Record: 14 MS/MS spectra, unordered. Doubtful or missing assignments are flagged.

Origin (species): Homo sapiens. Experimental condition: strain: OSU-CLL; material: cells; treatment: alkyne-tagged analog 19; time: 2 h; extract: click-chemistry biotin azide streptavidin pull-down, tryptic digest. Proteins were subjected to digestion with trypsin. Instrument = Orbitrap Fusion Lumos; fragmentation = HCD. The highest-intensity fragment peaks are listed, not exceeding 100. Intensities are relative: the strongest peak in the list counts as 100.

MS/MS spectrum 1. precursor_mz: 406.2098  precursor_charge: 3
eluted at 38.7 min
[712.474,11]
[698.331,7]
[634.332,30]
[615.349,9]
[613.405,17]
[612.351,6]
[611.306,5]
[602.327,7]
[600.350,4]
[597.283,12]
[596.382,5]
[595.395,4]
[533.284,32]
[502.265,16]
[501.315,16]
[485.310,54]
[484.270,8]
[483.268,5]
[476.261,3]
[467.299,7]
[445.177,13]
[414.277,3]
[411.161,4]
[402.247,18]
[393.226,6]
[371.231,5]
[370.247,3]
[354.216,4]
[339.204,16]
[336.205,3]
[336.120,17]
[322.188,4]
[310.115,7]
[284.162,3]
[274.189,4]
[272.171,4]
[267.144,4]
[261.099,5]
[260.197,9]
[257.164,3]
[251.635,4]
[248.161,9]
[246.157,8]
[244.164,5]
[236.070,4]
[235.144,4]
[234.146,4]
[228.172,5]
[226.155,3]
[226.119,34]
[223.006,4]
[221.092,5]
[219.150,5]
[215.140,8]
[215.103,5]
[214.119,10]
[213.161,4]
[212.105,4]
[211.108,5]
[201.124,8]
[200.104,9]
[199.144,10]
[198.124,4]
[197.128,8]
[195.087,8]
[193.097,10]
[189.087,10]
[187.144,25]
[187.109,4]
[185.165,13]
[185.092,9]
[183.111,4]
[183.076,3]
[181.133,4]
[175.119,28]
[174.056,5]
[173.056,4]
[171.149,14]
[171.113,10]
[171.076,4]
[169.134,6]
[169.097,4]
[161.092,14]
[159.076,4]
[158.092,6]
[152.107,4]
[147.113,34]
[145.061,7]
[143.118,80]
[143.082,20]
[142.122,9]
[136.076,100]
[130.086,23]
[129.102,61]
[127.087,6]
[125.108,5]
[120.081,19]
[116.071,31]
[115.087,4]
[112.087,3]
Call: no peptide assigned
Precursor neutral mass: 1215.608 Da

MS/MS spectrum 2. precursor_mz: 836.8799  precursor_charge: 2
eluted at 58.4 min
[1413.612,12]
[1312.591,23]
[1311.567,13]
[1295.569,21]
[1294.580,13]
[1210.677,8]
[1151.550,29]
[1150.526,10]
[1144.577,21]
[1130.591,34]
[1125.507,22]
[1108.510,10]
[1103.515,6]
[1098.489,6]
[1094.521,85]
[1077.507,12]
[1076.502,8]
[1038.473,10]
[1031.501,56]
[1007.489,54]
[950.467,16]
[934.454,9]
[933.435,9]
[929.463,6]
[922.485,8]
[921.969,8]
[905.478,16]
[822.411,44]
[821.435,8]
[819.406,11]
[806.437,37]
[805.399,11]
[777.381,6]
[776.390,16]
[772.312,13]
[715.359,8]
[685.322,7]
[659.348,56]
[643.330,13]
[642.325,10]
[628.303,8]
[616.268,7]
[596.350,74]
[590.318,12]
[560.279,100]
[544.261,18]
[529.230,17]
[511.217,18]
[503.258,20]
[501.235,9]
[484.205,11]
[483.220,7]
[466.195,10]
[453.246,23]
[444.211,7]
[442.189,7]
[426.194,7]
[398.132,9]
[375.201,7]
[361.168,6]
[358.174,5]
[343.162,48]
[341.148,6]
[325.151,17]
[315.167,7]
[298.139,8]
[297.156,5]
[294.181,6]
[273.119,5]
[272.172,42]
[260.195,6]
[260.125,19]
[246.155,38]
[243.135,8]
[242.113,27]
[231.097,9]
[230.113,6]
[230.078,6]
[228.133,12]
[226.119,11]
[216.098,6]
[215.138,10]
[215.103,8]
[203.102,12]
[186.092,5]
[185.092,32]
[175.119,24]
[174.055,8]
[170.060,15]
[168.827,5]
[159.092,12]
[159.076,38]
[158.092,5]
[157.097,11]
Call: unknown
Precursor neutral mass: 1671.745 Da

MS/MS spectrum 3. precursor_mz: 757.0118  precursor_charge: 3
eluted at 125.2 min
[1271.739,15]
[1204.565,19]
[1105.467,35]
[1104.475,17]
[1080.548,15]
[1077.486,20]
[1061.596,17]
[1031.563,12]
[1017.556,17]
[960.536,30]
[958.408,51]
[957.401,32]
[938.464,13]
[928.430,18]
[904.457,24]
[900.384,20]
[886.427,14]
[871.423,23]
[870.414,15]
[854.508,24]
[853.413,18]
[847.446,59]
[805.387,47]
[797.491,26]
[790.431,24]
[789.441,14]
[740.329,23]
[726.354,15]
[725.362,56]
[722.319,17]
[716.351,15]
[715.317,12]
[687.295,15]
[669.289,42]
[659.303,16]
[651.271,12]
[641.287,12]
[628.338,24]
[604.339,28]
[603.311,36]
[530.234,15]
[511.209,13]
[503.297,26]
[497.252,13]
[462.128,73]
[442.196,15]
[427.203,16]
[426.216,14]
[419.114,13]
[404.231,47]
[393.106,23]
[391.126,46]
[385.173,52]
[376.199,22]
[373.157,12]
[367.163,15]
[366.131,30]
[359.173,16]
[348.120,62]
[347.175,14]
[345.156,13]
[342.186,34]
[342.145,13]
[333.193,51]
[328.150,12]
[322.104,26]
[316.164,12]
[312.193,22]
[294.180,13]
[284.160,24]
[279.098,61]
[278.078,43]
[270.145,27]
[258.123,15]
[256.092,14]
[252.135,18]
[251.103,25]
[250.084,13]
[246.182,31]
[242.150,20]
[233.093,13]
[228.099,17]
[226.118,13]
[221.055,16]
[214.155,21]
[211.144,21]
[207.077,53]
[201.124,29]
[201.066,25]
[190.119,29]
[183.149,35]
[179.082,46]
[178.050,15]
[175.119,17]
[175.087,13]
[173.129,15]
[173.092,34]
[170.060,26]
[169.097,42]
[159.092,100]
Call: none found
Precursor neutral mass: 2268.014 Da

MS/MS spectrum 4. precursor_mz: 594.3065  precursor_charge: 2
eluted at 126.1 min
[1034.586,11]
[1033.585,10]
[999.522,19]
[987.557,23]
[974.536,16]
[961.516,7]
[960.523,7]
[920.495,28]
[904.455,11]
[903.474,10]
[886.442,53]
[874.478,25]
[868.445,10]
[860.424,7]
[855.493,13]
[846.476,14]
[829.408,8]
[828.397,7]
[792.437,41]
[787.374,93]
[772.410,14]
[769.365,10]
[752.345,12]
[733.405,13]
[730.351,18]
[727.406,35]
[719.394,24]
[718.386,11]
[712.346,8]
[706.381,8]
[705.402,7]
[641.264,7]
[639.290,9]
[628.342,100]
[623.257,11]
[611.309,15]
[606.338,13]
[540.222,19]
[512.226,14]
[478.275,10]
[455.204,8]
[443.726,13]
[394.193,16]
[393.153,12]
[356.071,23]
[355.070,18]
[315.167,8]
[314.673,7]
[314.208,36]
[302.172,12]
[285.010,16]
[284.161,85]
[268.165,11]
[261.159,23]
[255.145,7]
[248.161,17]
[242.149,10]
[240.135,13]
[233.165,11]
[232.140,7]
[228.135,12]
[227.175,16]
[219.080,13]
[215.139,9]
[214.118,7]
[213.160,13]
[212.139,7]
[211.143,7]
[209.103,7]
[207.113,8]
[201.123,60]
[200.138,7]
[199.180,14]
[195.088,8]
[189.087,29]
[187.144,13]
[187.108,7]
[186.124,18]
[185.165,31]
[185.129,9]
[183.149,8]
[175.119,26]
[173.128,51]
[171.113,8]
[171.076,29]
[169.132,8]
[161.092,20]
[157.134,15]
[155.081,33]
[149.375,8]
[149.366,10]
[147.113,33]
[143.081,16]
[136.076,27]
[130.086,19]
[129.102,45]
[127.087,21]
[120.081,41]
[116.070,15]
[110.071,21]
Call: unassigned
Precursor neutral mass: 1186.598 Da

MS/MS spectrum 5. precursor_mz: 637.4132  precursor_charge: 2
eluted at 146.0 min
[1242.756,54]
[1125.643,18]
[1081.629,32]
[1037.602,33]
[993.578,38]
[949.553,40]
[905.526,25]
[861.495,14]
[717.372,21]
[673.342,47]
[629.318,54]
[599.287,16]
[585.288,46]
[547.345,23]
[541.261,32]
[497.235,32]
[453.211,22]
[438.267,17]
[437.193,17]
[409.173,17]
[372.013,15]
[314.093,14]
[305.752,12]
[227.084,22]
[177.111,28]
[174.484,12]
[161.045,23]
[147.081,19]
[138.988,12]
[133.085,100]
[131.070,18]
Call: not identified
Precursor neutral mass: 1272.812 Da

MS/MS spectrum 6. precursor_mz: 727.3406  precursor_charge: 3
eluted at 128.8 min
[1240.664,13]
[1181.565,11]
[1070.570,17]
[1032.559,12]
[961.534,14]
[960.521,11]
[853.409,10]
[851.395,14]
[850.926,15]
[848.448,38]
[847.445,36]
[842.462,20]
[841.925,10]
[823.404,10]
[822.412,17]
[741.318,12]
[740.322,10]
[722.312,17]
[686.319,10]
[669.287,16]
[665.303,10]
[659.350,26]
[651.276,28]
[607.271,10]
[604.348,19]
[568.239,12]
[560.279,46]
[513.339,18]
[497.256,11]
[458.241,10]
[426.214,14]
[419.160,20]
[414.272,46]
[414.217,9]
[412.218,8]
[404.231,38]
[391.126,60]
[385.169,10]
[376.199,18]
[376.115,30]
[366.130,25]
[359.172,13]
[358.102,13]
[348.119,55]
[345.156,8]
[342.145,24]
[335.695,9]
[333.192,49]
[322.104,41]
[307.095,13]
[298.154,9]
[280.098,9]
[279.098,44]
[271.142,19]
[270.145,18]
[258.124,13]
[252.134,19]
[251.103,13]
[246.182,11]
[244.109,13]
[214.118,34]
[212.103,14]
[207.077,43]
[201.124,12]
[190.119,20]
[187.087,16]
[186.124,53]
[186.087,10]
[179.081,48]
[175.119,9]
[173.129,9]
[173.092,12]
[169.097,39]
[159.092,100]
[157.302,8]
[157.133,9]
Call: unassigned
Precursor neutral mass: 2179.000 Da

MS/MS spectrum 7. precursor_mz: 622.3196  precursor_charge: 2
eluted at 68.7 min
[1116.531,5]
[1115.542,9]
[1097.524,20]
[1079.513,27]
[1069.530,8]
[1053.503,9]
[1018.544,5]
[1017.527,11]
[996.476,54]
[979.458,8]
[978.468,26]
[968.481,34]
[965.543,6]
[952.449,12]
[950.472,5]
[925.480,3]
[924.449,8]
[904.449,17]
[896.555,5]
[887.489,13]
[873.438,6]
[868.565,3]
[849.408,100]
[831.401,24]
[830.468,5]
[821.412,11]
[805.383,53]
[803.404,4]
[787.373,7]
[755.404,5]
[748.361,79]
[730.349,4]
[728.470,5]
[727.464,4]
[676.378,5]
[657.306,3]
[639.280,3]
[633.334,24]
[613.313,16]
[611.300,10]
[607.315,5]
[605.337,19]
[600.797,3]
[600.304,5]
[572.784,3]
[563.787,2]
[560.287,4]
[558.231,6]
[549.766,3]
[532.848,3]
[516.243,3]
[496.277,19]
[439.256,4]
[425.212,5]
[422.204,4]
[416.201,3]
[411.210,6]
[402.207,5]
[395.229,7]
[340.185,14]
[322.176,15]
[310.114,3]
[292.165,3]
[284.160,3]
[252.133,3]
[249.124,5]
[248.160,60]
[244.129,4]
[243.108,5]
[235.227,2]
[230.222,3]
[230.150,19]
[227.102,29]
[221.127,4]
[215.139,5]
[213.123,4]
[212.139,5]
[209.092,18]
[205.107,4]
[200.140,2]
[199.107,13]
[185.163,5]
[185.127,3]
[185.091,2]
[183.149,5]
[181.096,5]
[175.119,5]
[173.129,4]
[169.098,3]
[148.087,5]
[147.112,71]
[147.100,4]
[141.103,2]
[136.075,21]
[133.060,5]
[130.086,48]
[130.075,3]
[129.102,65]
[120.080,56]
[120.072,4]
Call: no confident match
Precursor neutral mass: 1242.625 Da

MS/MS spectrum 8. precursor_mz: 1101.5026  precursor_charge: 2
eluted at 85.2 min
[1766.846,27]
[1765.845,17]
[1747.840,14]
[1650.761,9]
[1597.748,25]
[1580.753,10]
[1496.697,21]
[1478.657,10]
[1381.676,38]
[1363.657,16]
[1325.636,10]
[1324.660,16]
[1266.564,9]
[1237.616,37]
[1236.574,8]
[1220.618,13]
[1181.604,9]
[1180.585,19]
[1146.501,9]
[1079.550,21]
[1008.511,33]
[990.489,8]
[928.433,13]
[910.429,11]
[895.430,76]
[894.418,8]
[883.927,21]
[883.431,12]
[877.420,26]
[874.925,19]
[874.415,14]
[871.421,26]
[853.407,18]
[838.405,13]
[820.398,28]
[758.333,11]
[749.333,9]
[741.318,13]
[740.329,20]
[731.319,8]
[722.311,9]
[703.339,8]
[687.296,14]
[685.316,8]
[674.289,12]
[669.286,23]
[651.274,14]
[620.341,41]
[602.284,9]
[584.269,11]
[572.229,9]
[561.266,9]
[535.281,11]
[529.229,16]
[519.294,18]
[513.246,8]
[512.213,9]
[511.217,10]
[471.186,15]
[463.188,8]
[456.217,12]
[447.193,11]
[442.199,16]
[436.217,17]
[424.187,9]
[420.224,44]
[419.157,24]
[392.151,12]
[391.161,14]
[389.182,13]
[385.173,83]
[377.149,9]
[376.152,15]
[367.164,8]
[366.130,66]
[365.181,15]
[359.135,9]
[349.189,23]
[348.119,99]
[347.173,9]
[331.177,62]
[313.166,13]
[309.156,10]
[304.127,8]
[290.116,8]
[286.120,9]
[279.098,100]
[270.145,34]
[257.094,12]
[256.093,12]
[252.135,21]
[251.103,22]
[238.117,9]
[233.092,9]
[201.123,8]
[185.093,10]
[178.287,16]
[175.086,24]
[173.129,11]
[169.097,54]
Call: no peptide assigned
Precursor neutral mass: 2200.991 Da

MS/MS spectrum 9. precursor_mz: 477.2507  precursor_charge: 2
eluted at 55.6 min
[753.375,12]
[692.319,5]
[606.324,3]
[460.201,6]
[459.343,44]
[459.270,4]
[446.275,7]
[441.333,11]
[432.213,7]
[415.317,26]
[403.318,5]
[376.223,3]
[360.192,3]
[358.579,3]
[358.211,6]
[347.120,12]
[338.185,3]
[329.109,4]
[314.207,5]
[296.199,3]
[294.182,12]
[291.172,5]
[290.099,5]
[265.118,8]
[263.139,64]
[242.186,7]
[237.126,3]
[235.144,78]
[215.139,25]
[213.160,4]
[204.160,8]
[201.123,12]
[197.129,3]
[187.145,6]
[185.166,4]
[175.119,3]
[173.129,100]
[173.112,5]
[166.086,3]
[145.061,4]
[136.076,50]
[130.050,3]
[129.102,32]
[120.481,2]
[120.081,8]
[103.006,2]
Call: SLGSSDLKF
How sure: unlikely, 35%
Other contenders: none found
Precursor neutral mass: 952.487 Da
Fragment matches: 120.081 immonium F, 166.086 y1, 173.129 a2, 201.123 b2, 290.099 internal-SSD, 294.182 y2, 347.120 internal-GSSD, 432.213 b5, 753.375 y7

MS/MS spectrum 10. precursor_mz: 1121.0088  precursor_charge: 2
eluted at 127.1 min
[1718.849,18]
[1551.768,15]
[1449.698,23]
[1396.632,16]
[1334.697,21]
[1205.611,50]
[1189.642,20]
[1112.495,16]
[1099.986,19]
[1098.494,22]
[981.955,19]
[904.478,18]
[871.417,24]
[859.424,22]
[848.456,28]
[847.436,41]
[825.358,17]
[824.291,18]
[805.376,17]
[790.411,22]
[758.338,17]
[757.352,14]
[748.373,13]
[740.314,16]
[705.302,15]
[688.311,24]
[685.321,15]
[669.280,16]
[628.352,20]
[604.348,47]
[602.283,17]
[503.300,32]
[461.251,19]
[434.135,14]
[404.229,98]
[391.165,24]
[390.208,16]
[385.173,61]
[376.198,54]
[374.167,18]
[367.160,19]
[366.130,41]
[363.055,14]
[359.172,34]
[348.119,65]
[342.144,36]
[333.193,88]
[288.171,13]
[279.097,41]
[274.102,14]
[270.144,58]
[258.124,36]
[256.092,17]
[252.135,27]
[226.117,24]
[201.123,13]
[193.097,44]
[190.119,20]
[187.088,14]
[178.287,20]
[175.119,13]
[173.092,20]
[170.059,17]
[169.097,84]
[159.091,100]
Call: none found
Precursor neutral mass: 2240.003 Da

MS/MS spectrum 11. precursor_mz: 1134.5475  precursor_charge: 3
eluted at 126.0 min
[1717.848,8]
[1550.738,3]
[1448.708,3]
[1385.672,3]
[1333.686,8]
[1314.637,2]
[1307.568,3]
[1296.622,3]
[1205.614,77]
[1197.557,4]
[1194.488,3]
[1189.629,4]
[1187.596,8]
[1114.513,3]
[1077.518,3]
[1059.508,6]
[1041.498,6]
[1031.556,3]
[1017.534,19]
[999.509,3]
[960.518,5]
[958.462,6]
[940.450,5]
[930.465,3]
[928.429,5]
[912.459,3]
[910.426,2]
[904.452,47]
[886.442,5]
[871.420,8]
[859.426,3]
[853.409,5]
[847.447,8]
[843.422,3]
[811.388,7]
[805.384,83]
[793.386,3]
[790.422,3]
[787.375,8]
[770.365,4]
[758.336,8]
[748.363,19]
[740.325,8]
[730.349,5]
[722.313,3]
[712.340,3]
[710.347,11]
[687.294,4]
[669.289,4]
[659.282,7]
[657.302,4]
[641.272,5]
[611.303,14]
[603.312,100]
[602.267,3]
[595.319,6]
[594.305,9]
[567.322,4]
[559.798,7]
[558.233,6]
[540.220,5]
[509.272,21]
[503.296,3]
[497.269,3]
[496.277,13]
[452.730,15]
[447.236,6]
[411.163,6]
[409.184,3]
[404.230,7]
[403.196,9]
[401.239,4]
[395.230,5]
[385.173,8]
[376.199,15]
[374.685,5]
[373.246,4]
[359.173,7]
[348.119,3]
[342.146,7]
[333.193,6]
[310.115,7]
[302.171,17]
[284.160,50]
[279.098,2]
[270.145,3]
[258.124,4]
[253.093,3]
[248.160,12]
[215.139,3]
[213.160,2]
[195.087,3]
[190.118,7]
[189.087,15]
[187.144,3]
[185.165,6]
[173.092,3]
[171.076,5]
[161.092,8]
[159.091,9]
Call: no reliable match
Precursor neutral mass: 3400.621 Da

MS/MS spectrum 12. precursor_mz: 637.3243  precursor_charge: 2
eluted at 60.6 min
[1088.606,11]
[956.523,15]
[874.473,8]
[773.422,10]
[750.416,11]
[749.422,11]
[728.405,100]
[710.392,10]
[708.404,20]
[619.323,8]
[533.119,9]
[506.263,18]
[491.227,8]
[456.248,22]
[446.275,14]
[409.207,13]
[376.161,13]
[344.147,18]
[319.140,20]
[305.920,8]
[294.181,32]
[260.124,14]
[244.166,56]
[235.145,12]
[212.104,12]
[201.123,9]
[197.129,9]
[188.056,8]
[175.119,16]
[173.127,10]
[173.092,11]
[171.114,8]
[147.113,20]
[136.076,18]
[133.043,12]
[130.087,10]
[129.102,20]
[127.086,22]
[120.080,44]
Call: unknown
Precursor neutral mass: 1272.634 Da

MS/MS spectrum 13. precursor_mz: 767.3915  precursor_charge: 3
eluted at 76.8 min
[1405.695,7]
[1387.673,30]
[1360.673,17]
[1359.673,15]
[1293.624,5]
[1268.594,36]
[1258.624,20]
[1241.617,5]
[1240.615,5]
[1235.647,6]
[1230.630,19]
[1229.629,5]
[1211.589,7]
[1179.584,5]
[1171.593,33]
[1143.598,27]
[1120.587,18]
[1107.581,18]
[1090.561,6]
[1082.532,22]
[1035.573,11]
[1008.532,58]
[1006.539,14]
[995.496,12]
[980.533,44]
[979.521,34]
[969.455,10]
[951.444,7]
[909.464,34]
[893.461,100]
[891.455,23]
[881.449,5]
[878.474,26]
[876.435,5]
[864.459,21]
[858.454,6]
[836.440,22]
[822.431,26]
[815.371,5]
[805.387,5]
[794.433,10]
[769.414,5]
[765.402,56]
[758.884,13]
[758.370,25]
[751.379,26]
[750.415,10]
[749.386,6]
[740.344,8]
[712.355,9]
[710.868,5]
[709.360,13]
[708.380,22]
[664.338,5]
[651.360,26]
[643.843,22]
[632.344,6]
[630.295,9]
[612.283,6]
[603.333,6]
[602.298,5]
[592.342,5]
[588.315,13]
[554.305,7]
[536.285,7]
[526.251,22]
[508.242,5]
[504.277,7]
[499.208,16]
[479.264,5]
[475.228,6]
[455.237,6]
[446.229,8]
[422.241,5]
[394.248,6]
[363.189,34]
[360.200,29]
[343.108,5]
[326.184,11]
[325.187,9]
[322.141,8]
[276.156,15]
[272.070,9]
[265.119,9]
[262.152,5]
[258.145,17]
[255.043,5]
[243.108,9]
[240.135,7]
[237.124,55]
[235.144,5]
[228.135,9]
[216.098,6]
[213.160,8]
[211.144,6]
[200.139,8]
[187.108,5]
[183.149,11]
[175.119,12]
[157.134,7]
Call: unknown
Precursor neutral mass: 2299.153 Da

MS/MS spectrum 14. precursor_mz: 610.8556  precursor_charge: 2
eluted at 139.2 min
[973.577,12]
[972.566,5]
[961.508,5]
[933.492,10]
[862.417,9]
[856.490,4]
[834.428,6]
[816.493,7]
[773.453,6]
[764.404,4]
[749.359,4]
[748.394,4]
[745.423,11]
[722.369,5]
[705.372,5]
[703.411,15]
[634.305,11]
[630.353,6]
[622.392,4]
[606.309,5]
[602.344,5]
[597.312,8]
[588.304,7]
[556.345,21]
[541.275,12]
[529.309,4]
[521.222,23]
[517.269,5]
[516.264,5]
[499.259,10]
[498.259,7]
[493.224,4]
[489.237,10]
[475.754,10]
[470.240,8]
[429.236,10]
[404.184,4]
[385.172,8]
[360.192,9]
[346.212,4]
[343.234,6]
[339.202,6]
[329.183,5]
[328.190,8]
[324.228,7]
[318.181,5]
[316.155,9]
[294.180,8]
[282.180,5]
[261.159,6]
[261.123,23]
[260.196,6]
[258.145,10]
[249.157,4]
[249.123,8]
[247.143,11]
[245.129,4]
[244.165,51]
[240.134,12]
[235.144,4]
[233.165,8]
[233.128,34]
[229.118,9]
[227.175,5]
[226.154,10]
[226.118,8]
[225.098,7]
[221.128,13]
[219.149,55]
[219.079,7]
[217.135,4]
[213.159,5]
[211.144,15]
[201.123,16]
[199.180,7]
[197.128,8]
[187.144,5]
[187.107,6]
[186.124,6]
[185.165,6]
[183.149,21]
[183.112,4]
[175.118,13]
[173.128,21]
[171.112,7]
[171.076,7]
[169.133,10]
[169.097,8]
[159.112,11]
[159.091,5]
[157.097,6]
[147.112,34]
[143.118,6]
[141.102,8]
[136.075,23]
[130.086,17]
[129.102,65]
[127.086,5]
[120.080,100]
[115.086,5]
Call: GVTFLFPIQAK
How sure: probable, 95%
Other contenders: none found
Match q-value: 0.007
Precursor neutral mass: 1219.697 Da
Fragment matches: 120.080 immonium F, 129.102 a2, 130.086 y1-17, 147.112 y1, 157.097 b2, 201.123 y2-17, 240.134 b3-18, 258.145 b3, 329.183 y3-17, 339.202 internal-PIQ, 346.212 y3, 556.345 y5, 602.344 precursor-17^2+, 703.411 y6, 816.493 y7